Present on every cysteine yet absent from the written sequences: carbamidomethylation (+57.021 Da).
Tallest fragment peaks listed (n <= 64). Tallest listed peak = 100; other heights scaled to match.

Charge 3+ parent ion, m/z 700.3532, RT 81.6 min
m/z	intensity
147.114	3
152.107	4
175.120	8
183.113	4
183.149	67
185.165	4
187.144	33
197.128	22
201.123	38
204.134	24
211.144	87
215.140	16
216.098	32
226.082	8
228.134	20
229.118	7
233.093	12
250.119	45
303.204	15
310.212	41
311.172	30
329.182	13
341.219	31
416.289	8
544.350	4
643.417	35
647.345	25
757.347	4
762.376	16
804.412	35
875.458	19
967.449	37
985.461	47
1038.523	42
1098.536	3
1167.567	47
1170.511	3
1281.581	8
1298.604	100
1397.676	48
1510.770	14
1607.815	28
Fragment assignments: 147.114 y1; 183.149 internal PL-CO; 187.144 a2; 197.128 b2-H2O; 211.144 internal PL; 215.140 b2; 216.098 internal TN; 310.212 internal PLV; 311.172 b3-H2O; 329.182 b3; 647.345 y5; 762.376 y6; 804.412 y13(2+); 875.458 y7; 1038.523 y8; 1167.567 y9; 1281.581 y10-NH3; 1298.604 y10; 1397.676 y11; 1510.770 y12; 1607.815 y13
Rank 1: LTNYPLVMEYLDRETNK
Reliability: high, 99%
Chemical formula: C93H147N23O30S
Precursor error: -1.3 ppm
Share of listed intensity explained: 67%
Backbone bonds with an ion: 12 of 16
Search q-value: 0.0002
Order taken from the database: L1-T2, R13-N16
Likely interfering peptide: EVLQREDDLNEIVQLVGK, 3+, precursor 699.71. Ions: 204.134 y2; 229.118 b2; 303.204 y3; 416.289 y4; 544.350 y5; 643.417 y6; 985.461 b8

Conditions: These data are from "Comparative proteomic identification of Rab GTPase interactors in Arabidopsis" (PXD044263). The specimen is from Arabidopsis thaliana. Liquid-grown seedling roots treated with NAA; DTSSP crosslinking, microsome solubilisation in CHAPS, anti-GFP magnetic bead co-IP; short SDS-PAGE, in-gel trypsin digestion; C18 nanoLC 60 min gradient, Q Exactive HF, top-12 HCD. Proteins were digested with trypsin.